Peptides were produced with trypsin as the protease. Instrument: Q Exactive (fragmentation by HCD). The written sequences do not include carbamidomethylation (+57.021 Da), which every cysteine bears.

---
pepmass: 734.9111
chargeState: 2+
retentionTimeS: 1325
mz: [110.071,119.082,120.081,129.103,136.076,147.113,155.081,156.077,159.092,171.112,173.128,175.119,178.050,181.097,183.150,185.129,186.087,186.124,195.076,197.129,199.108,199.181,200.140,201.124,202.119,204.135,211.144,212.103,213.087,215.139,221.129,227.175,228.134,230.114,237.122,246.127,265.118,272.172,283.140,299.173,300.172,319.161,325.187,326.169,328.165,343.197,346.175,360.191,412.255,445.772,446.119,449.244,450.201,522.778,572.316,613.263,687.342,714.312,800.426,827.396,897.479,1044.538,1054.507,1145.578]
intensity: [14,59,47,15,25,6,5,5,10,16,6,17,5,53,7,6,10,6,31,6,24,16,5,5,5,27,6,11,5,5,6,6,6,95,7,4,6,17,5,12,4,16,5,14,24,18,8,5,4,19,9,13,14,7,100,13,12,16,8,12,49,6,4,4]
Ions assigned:
  572.316 y_5
  897.479 y_8
  120.081 Imm-F
  328.165 PTF-18 internal
  175.119 y_1
  199.181 a_2
  326.169 PLD internal
  449.244 y_8^2
  687.342 y_6
  800.426 y_7
  346.175 PTF internal
  522.778 y_9^2
  227.175 b_2
  1044.538 y_9
Putative IDs:
1. LLPTFPLDPTQAR (99%)
Modified residues: none
Monoisotopic mass: 1467.8086 Da
Intensity explained: 32%
Neutral mass: 1467.808 Da
Likely also present: TQLANLLTYMDGK (2+, m/z 734.38): y_1 147.113, y_2 204.135, b_2 230.114, y_3 319.161, b_3 343.197, y_4 450.201, y_5 613.263, y_6 714.312, y_7 827.396